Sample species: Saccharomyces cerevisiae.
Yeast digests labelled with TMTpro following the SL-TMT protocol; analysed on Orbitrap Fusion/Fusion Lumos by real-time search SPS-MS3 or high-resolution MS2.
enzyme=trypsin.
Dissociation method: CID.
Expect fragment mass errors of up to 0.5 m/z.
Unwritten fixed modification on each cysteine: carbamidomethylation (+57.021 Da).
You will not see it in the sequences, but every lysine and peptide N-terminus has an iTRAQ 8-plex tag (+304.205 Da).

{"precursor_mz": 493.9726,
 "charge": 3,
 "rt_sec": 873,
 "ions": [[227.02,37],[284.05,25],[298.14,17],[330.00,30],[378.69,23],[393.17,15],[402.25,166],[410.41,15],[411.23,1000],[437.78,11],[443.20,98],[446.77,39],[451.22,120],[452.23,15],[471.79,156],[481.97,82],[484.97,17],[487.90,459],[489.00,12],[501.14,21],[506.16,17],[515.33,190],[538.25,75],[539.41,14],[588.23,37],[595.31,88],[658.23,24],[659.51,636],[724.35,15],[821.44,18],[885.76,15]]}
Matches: {"LGLAPEGSK": 0.99}
Modifications: only the fixed ones | Formula: C52[13C]14H114N16[15N]2O19 | Calculated mass: 1478.8918 Da | Precursor mass error: +2.8 ppm | Explained intensity: 90% | Bonds covered: 6 of 8 | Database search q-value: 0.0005 | Order taken from the database: L1-L3
Peak assignments:
378.69 → b5^2
402.25 → y5-H2O^2
411.23 → y5^2
443.20 → b6^2
446.77 → y6^2
451.22 → y1
452.23 → y1+i
471.79 → b7^2
487.90 → precursor-H2O^3
515.33 → b8^2
538.25 → y2
539.41 → y2+i
588.23 → b3
595.31 → y3
659.51 → b4
724.35 → y4
821.44 → y5